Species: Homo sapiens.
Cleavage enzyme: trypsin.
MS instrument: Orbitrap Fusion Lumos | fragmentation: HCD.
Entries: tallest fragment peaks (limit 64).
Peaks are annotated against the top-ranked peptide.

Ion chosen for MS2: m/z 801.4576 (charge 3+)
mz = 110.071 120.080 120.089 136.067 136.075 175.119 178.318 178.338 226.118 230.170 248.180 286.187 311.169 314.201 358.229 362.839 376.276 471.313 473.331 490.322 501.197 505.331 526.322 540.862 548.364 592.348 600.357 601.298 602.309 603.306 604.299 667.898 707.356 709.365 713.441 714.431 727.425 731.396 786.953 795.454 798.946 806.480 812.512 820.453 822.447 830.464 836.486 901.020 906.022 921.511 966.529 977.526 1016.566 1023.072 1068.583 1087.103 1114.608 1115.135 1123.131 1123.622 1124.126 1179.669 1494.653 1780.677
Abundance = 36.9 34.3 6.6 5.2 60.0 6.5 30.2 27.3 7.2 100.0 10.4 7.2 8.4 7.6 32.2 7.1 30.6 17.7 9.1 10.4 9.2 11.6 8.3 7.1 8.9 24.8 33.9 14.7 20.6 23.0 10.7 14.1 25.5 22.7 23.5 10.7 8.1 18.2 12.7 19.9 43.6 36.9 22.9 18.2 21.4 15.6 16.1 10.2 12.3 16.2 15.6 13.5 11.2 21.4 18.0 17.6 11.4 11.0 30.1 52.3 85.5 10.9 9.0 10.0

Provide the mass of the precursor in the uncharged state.
Result 2401.351 Da; calc: (m/z − 1.00728) × 3.

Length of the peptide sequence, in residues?
It contains 14 residues.

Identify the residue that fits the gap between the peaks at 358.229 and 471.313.
The gap amounts to 113.084; the matching residue is leucine or isoleucine (L/I) at residue mass 113.084.

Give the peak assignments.
230.170 intact tag
798.946 b9^2
806.480 y5
120.080 Imm-F
358.229 b1
376.276 y1
592.348 y3
1023.072 y13^2
795.454 prec-H2O^3
731.396 b4
1068.583 y7
471.313 b2
921.511 y6
836.486 y10^2
830.464 b5
966.529 y12^2
667.898 b7^2
977.526 b6
786.953 y9^2
906.022 b11^2
901.020 y11^2

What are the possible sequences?
[TMT6plex]-QLMEVFK[TMT6plex]FDTISEK[TMT6plex]
ID confidence: very strong, 99%

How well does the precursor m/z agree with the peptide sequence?
Referenced to the computed m/z of 801.4585, the error is -1.1 ppm.

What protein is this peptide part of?
Antithrombin-III (SERPINC1, P01008), residues 133 to 146; the same sequence is also encoded elsewhere (other genes: 1).

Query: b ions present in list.
b1, b2, b4, b5, b6, b7, b9 and b11.